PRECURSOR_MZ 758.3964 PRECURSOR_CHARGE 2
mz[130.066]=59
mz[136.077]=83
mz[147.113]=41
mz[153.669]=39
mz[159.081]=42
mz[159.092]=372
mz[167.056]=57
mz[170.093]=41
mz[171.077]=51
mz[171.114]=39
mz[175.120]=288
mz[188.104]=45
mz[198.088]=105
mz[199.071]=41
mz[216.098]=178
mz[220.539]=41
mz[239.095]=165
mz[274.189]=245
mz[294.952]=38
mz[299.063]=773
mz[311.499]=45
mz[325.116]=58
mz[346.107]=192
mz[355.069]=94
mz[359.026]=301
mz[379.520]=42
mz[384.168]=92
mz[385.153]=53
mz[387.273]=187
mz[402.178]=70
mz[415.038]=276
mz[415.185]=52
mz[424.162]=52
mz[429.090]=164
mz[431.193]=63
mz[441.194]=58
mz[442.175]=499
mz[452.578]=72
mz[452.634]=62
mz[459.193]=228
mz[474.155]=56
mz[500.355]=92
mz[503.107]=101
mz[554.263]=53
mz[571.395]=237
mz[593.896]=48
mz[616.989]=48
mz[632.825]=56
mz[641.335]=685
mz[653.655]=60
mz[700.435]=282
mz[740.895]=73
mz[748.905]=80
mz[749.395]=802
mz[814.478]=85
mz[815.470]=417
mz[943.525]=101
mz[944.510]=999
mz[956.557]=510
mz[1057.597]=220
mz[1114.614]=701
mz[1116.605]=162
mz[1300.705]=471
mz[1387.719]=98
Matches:
#1 QSWGLEN[+0.9840]EALIVR	very high
Monoisotopic mass: 1514.7729 Da
Error: +3.5 ppm
Precursor neutral mass: 1514.778 Da
Annotated peaks: y1 (175.120), y2 (274.189), y3 (387.273), y4 (500.355), y5 (571.395), y6 (700.435), y7 (815.470), y8 (944.510), y9 (1057.597), y10 (1114.614), y11 (1300.705), y12 (1387.719), b2 (216.098), b3 (402.178), b4 (459.193), b2-H2O (198.088), b2-NH3 (199.071), b3-H2O (384.168), b3-NH3 (385.153), b4-H2O (441.194), b4-NH3 (442.175), a2 (188.104), p-H2O(2+) (749.395), GL internal (171.114), GLEN[+0.9840] internal (415.185), Imm-W (159.092)

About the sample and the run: This one is from Homo sapiens. Digest: trypsin. The fragments were produced by HCD.